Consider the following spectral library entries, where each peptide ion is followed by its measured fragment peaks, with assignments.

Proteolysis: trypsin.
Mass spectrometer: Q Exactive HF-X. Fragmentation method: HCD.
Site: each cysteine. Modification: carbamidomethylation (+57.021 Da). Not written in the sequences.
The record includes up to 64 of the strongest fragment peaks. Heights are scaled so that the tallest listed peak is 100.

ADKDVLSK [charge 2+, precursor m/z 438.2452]
70.066 10
72.082 17 V immonium
84.045 4
84.081 29 K-17 immonium
86.097 27 L/I immonium
87.056 3
102.055 7
110.072 8
112.087 4
115.051 3
115.087 4
120.081 6
123.989 4
129.092 3
129.103 68 y1-18
130.087 14 y1-17
131.081 6
136.076 7
141.066 7
143.118 4
147.113 27 y1
158.093 3
159.077 14 a2
159.113 5
171.113 5
173.093 3
173.128 6
175.119 22
186.125 3
187.071 9 b2
187.108 4
192.999 3
201.124 4
202.082 3
206.064 3
210.026 100
211.010 5
212.021 25
215.103 3
216.135 7 y2-18
216.186 5
221.047 3
226.021 3
226.119 7
234.145 21 y2
244.130 4
253.020 7
302.266 3
306.160 3
336.703 8 y6-17^2
337.199 3
345.213 17 y6^2
347.231 6 y3
394.217 3 y7-17^2
402.728 21 y7^2
406.759 52
420.706 4
429.244 7 prec-18^2
430.189 6 b4
446.297 6 y4
463.228 3
529.260 6 b5
561.327 16 y5
689.421 7 y6
Estimated probability: 99%

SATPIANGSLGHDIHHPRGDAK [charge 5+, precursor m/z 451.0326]
157.134 58
159.077 47 b2
160.043 20
165.095 18
169.134 26
171.149 18
173.129 18
175.120 53
183.113 16
183.149 66
185.128 43
186.088 18
193.097 23
201.124 18 y2-17
208.046 100
209.092 16
210.026 33
211.144 23
216.040 20
218.150 78 y2
221.636 29
226.020 66
226.057 22
260.124 21 b3
283.145 42
311.139 19
313.151 34
339.165 18 b4-18
363.025 17
390.710 17 y7^2
403.205 16
419.744 56
426.209 18 internal PRGD
442.262 20
442.752 39
447.227 27 y12^3
470.263 21 b5
484.919 17 y13^3
501.278 20
516.286 38
518.247 21
532.939 17 y15^3
533.262 27
570.947 15 y16^3
573.295 17 y10^2
589.283 37
617.339 33
619.340 23
641.822 27 y11^2
643.351 61 y6
670.333 54 y12^2
690.331 15
703.370 57
705.346 44
715.410 26
716.399 20
718.382 74
726.875 31 y13^2
780.409 25 y7
786.432 31
789.420 36
798.905 19 y15^2
799.406 21 b9
804.411 16
Estimated probability: 99%